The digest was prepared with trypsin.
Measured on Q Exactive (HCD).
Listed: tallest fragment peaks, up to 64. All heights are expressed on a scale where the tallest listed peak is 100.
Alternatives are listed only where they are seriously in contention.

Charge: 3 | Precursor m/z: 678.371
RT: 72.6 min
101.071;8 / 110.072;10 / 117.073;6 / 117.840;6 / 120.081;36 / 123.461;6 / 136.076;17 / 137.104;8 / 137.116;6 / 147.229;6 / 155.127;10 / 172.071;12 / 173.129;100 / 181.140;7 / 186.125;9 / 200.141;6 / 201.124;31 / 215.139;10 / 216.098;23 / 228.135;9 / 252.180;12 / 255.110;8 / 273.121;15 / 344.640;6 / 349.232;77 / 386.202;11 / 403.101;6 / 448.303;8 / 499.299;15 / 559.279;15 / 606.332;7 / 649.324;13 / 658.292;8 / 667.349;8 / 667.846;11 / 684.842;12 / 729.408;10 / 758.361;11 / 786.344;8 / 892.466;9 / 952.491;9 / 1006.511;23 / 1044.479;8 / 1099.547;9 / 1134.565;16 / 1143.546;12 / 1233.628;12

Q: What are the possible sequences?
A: SLNTGIITVQNYGSHVPPK(+8)
Match confidence: high
Could also be: n/a

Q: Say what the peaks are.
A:
101.071,immonium Q
110.072,immonium H
136.076,immonium Y
137.116,y1-H2O
155.127,y1
173.129,a2
201.124,b2
215.139,internal IT
216.098,internal NT
228.135,internal LN
252.180,y2
349.232,y3
386.202,internal LNTG
448.303,y4
559.279,y10-NH3^2
667.846,y12^2
729.408,y7
892.466,y8
1006.511,y9
1134.565,y10
1233.628,y11

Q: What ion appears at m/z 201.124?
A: The ion at m/z 201.124 is b2, corresponding to the first 2 residues (SL), charge 1+.

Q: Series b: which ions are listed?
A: b2.

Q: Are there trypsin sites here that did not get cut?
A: No.

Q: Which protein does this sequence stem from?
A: Disintegrin and metalloproteinase domain-containing protein 10 (ADAM10, O14672), residues 357 to 375.